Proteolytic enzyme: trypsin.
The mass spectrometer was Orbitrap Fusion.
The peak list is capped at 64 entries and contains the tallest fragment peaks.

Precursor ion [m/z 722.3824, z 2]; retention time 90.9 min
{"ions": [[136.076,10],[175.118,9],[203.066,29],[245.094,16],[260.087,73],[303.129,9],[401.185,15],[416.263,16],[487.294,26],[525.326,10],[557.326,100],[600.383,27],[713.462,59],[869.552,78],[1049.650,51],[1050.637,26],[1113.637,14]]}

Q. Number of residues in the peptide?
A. The peptide is 15 residues long.

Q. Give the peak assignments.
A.
175.118: y(1)
416.263: y(4)
487.294: y(5)
600.383: y(6)
713.462: y(7)
869.552: y(9)
1113.637: y(11)
557.326: y(11)++
203.066: b(2)
260.087: b(3)
1049.650: y(11)-CH4SO
525.326: y(11)-CH4SO++
245.094: PM(+15.99) internal
401.185: PM(+15.99)GV internal

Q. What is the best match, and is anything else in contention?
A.
* SDGAPM(+15.99)GVLLAAAVR	0.99

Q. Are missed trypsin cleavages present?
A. Missed cleavages: none.

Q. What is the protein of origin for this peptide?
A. MI domain-containing protein (CHLRE_17g696250v5, A0A2K3CNL9), residues 1595 to 1609.

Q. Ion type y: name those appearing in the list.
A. y1, y4, y5, y6, y7, y9 and y11.

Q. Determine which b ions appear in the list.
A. b2 and b3.